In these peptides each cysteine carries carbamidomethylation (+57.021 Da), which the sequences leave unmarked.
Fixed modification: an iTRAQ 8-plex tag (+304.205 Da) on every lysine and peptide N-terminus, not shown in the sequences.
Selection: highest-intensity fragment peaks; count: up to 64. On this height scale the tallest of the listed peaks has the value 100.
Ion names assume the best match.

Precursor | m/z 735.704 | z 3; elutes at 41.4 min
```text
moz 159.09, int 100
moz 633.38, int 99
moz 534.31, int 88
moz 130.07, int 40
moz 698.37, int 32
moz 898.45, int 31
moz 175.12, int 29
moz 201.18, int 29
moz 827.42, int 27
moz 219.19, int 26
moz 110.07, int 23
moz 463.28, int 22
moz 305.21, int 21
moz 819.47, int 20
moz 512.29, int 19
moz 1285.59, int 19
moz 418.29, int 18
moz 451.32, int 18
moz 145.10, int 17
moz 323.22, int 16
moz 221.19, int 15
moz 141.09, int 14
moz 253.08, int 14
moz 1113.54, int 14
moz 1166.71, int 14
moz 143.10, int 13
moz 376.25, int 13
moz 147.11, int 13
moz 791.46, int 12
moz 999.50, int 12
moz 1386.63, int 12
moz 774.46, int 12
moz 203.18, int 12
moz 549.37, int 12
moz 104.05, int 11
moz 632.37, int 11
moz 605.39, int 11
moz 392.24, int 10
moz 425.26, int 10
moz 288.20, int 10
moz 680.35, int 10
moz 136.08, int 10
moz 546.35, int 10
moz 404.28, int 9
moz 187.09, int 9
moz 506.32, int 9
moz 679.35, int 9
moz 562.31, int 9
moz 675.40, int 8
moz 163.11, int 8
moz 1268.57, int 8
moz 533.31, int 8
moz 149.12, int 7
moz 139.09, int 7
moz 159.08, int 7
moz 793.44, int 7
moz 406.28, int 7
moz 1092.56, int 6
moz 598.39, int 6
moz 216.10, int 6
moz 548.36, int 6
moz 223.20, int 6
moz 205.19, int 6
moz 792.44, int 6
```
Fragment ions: 175.12 is y1 +R; 288.20 is y2 +L; 425.26 is y3 +H; 512.29 is y4 +S; 698.37 is y5 +W; 827.42 is y6 +E; 898.45 is y7 +A; 999.50 is y8 +T; 1113.54 is y9 +N; 1285.59 is y11 +GD; 1386.63 is y12 +T; 392.24 is b1 +S; 534.31 is b3 +AA; 633.38 is b4 +V; 819.47 is b5 +W; 1092.56 is b8 +TGD; 680.35 is y5-H2O; 1268.57 is y11-NH3; 506.32 is a3; 605.39 is a4; 159.08 is int. TG; 216.10 is int. NT; 110.07 is imm(H); 159.09 is imm(W)
Call: SAAVWTGDNTAEWSHLR
Match confidence: secure, 99%
Molecular formula: C90[13C]7H145N28[15N]O30; Matched intensity: 55%; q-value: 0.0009; Source protein: Glucosidase II subunit alpha (C7M84_001073, A0A3R7PRD0); Location: 586-602; Neutral mass: 2204.090 Da; Order taken from the database: G7-D8

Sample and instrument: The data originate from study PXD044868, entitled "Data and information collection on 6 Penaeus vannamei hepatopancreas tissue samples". The sample derives from Penaeus vannamei. Proteolysis: trypsin. Spectra were acquired on Q Exactive HF.